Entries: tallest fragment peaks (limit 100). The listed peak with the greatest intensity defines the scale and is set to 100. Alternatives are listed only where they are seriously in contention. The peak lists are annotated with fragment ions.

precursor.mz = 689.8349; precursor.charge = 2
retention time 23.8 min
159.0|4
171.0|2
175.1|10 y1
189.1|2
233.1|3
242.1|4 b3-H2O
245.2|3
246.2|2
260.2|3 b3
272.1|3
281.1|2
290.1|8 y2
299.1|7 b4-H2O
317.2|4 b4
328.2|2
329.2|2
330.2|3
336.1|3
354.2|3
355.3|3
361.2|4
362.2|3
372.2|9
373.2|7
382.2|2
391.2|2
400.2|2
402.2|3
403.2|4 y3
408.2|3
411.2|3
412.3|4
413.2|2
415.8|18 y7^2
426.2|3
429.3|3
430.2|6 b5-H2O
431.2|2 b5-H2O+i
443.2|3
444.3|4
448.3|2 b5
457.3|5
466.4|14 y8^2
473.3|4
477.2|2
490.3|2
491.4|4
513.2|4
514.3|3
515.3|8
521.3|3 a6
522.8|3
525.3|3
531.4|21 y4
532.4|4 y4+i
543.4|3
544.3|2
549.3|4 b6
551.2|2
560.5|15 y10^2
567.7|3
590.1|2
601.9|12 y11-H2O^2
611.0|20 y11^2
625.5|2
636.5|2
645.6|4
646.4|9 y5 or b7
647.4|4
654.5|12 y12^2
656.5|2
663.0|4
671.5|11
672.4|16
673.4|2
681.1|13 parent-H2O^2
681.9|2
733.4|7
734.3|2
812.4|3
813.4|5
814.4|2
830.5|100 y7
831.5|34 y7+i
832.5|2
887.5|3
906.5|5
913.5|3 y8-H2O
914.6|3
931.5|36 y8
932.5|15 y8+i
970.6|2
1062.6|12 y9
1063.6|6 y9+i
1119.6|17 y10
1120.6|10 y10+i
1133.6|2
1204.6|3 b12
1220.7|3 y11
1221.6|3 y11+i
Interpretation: ASTGMTPSDKIDR, 0.99
Modifications: none; Formula: C55H95N17O22S; Calculated mass: 1377.6558 Da; Share of listed intensity explained: 65%; Backbone bonds with an ion: 10 of 12; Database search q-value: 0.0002; Observed mass: 1377.655 Da; Stretches of unproven order: P7-D9

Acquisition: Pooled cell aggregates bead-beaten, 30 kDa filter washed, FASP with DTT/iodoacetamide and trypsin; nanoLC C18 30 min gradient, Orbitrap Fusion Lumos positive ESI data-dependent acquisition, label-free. The sample: organism: enrichment culture (Acetobacterium wieringae and Comamonas sp.); material: cells; medium: H2/bicarbonate minimal medium; treatment: no isoprene; time: 10 days. The proteins underwent trypsin digestion. Instrument: Orbitrap Fusion Lumos (fragmentation by HCD). Fragment tolerance: 0.5 m/z.